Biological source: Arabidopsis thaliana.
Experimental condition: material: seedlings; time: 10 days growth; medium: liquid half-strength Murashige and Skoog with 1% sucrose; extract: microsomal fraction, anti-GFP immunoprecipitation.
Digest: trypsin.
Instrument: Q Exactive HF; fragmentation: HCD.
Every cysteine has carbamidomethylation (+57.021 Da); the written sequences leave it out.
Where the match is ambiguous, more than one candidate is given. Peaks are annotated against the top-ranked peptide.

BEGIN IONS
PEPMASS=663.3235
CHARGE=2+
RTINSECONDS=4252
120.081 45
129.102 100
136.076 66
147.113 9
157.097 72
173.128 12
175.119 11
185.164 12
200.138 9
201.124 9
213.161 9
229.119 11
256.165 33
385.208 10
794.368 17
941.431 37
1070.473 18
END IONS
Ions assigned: 147.113 y1 +K, 794.368 y7, 941.431 y8 +F, 1070.473 y9 +E, 157.097 b1 +[+43.0058]-L, 256.165 b2 +V, 385.208 b3 +E, 129.102 a1, 201.124 VE-CO internal, 229.119 VE internal, 120.081 F immonium
Possible identities: {"[+43.0058]-LVEFMTGKDDK": "good"}
Formula: C57H92N14O20S; Calculated mass: 1324.6333 Da; Error: -0.6 ppm; Bond coverage: 5 of 10; Observed mass: 1324.632 Da; Order not fixed by the main ion series: M5-D10